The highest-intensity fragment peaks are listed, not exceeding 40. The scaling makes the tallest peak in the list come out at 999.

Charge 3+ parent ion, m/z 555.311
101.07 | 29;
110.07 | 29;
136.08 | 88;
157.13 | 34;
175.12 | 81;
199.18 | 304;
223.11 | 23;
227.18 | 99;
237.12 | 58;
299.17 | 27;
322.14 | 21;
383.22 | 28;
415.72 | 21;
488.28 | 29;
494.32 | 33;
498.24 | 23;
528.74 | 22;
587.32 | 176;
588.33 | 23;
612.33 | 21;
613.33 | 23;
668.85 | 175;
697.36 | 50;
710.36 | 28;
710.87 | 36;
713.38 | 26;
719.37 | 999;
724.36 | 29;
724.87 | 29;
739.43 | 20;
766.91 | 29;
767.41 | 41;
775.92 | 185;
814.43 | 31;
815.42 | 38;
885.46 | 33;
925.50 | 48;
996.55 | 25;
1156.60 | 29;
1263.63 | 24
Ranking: {"IITYGLTREEAIER": "90%"}
Formula: C73H122N20O24
Monoisotopic mass: 1662.8941 Da
Matched intensity: 76%
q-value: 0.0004
Fragment assignments:
175.12	y1
488.28	y4
587.32	y10++
668.85	y11++
719.37	y12++
775.92	y13++
227.18	b2
1156.60	y10-NH3
710.36	y12-H2O++
710.87	y12-NH3++
766.91	y13-H2O++
199.18	a2
322.14	internal TYG
136.08	immonium Y
767.41	y13-H2O++ M+1
Probable second peptide in the scan: QGLQVSYATTLDHAR (3+, m/z 553.96): b3 299.17, y3 383.22, y4 498.24, b6 613.33

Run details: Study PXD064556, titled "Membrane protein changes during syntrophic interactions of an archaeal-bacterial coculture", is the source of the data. The study covers Nitratidesulfovibrio vulgaris str. Hildenborough and Methanococcus maripaludis S2. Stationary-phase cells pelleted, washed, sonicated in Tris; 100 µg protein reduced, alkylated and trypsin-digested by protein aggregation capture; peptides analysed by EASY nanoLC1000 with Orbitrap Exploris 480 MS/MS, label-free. Sample conditions: material: whole cells; medium: CCMA medium, anaerobic, 37 °C; time: stationary phase. The protease used was trypsin. Note that the data were acquired on Orbitrap Exploris 480 with HCD fragmentation.